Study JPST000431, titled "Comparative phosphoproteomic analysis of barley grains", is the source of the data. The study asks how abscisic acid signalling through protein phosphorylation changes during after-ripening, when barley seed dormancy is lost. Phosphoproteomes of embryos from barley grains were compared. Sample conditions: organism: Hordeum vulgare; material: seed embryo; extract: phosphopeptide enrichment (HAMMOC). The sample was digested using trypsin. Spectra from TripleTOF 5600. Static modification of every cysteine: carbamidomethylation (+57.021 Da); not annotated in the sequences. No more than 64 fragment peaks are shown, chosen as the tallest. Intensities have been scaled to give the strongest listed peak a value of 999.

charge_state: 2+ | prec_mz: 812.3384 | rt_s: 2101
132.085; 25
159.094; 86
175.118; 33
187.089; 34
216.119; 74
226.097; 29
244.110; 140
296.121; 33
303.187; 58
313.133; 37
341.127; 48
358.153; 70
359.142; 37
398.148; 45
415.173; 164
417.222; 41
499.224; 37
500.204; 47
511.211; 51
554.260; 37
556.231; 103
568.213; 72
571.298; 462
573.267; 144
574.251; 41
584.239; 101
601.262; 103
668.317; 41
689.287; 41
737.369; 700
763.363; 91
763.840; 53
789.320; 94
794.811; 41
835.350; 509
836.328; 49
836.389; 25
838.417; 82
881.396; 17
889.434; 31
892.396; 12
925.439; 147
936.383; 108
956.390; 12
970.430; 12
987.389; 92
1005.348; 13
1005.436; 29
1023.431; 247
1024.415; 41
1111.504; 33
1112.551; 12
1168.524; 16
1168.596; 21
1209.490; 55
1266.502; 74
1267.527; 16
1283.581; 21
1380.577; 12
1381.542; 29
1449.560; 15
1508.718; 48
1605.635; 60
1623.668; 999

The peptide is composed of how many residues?
Number of residues: 14.

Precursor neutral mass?
Mass (neutral) 1622.662 Da, computed as (m/z − 1.00728) × 2.

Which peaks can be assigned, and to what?
1623.67 prec+
737.37 y7-H3PO4+
835.35 y7+
571.30 y5+
1023.43 y9+
415.17 b4+
925.44 y9-H3PO4+
244.11 b2+
936.38 y8+
601.26 b5+
789.32 b7+
763.36 prec-H3PO4++
159.09 Imm-W
838.42 y8-H3PO4+
358.15 b3+
1209.49 y10+
341.13 b3-NH3+
398.15 b4-NH3+
417.22 y3+
554.26 y5-NH3+
175.12 y1+
226.10 b2-H2O+
1449.56 b13+
1380.58 y12+

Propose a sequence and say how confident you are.
GWNGWSTPS[+79.9663]PGNQR
Reliability: 0.99

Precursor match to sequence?
With a calculated m/z of 812.3386, the error comes to -0.3 ppm.

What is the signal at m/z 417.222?
What appears at m/z 417.222 is y3+, namely the last 3 residues (NQR), charge 1+.

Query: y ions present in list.
y1, y3, y5, y7, y8, y9, y10 and y12.